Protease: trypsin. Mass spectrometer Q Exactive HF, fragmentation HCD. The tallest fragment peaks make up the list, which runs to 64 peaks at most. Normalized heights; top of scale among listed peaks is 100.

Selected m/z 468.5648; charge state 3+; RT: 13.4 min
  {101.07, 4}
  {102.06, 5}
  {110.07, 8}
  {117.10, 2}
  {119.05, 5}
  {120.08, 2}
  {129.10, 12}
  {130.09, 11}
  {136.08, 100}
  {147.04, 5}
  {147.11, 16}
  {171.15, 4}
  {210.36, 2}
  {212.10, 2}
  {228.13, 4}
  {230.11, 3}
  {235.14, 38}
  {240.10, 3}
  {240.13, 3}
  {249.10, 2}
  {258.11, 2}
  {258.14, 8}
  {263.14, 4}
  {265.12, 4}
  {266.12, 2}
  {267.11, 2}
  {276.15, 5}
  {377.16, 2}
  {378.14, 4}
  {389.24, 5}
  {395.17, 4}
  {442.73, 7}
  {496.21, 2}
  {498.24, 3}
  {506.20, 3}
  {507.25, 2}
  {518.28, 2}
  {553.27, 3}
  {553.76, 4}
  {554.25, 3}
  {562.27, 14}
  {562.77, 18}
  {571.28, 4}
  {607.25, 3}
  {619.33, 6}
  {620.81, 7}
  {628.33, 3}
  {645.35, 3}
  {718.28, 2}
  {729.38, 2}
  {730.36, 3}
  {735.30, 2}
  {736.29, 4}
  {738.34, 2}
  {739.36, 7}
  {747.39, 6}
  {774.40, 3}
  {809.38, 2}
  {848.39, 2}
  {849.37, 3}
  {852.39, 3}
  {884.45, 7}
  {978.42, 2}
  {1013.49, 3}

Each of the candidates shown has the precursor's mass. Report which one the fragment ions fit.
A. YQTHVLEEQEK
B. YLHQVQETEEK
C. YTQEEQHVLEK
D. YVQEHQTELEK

Choice D (YVQEHQTELEK).

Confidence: 99%
Labelled peaks: [(136.08, "imm. Y"), (235.14, "a(2)"), (562.77, "y(9)-NH3^2"), (147.11, "y(1)"), (562.27, "y(9)-H2O^2"), (129.10, "y(1)-H2O"), (130.09, "y(1)-NH3"), (110.07, "imm. H"), (258.14, "y(2)-H2O"), (442.73, "y(7)^2"), (620.81, "y(10)^2"), (884.45, "y(7)"), (619.33, "y(5)"), (747.39, "y(6)"), (276.15, "y(2)"), (389.24, "y(3)"), (102.06, "imm. E"), (395.17, "internal QEH"), (101.07, "imm. Q"), (263.14, "b(2)"), (571.28, "y(9)^2"), (228.13, "internal VQ"), (1013.49, "y(8)"), (240.10, "internal QE-H2O"), (498.24, "y(8)-H2O^2"), (230.11, "internal QT"), (730.36, "y(6)-NH3"), (518.28, "y(4)"), (266.12, "internal HQ"), (377.16, "internal QEH-H2O"), (267.11, "internal EH"), (212.10, "internal QT-H2O"), (729.38, "y(6)-H2O"), (258.11, "internal QE"), (249.10, "internal EH-H2O"), (496.21, "internal EHQT"), (507.25, "y(8)^2")]